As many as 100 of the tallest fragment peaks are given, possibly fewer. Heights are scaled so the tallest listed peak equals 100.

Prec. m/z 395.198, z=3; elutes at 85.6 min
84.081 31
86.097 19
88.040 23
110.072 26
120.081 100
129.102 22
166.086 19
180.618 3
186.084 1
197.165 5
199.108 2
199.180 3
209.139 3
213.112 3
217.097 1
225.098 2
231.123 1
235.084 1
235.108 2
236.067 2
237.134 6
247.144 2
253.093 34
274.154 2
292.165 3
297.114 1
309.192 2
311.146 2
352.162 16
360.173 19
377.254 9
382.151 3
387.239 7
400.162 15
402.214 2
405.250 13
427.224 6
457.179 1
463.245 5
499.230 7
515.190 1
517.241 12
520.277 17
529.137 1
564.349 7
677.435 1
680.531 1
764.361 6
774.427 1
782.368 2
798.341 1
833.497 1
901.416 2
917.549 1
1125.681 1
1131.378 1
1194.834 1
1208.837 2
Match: KYIDFDHVF, probability 0.99
Mods: none
Chemical formula: C58H78N12O15
Theoretical neutral mass: 1182.5710 Da
Share of listed intensity explained: 78%
Cleavages seen: 6 of 8
Protein: Protein cramped-like (CRAMP1, Q96RY5)
Location: 225-233
Order taken from the database: K1-Y2, H7-V8
Marked peaks:
| m/z | ion |
|---|---|
| 84.081 | Imm-K-NH3 |
| 86.097 | Imm-L/I |
| 88.040 | Imm-D |
| 110.072 | Imm-H |
| 120.081 | Imm-F |
| 166.086 | y1 |
| 209.139 | internal-HV-CO |
| 225.098 | internal-DH-CO |
| 237.134 | internal-HV |
| 247.144 | y2-H2O |
| 253.093 | internal-DH |
| 274.154 | b2-H2O |
| 292.165 | b2 |
| 352.162 | internal-DHV |
| 377.254 | a3 |
| 387.239 | b3-H2O |
| 400.162 | internal-FDH |
| 402.214 | y3 |
| 405.250 | b3 |
| 499.230 | y4-H2O |
| 515.190 | internal-DFDH |
| 517.241 | y4 |
| 520.277 | b4 |
| 764.361 | b6-H2O |
| 782.368 | b6 |
| 901.416 | b7-H2O |

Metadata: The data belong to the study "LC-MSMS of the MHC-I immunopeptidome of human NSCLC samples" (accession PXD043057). Taxon: Homo sapiens. Recorded for this sample: material: lung tumor tissue; clinical group: non-small cell lung carcinoma; extract: MHC class I immunoprecipitation (W6/32), eluted peptides. No protease was used to prepare these peptides. The mass spectrometer was orbitrap.